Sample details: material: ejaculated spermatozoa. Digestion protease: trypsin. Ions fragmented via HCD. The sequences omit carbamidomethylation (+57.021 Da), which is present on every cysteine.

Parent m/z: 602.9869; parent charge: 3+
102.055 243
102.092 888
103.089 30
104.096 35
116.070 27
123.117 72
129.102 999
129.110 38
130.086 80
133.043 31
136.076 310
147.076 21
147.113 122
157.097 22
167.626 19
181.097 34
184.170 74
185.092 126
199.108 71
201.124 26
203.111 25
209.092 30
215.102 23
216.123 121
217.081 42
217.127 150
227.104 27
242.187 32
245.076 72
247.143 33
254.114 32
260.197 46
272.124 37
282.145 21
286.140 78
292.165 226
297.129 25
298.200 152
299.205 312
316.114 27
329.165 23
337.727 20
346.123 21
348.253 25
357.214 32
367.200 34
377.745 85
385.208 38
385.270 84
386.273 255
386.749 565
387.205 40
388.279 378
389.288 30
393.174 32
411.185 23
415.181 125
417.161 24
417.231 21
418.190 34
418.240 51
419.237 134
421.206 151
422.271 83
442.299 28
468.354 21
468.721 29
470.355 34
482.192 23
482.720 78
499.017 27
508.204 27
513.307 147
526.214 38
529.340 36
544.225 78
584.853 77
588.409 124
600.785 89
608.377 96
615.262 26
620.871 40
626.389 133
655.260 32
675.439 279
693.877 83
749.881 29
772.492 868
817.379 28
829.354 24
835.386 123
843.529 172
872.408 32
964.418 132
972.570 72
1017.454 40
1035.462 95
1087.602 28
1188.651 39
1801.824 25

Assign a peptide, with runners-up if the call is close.
YKEPTTDEAPSSIKIK - near certain

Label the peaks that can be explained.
{"y1": 147.113, "y2": 260.197, "y5": 588.409, "y6": 675.439, "y7": 772.492, "y7^2+": 386.749, "y8": 843.529, "y8^2+": 422.271, "y9": 972.570, "y10": 1087.602, "y11": 1188.651, "y13^2+": 693.877, "b2": 292.165, "b3": 421.206, "b7": 835.386, "b7^2+": 418.190, "b8": 964.418, "b8^2+": 482.720, "b9": 1035.462, "y1-H2O": 129.102, "y1-NH3": 130.086, "y2-H2O": 242.187, "y7-H2O^2+": 377.745, "y14-NH3^2+": 749.881, "b7-H2O": 817.379, "b9-H2O": 1017.454, "internal PSS-H2O": 254.114, "internal PSS": 272.124, "internal DEA": 316.114, "internal TDE": 346.123, "internal PSSI": 385.208, "internal PTTD": 415.181, "internal TDEA": 417.161, "internal SIKI": 442.299, "internal PSSIK": 513.307, "internal PTTDE": 544.225, "internal PTTDEA": 615.262, "internal PSSIKI": 626.389, "imm E": 102.055, "imm Y": 136.076}

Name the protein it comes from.
Fibrous sheath-interacting protein 2 (FSIP2, Q5CZC0), residues 5870 to 5885.

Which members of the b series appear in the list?
b2, b3, b7, b8 and b9.

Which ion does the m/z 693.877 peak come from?
Identity of m/z 693.877: y13^2+ - the last 13 residues (PTTDEAPSSIKIK), charge 2+.

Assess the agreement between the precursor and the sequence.
The theoretical m/z is 602.9876, which gives an error of -1.2 ppm.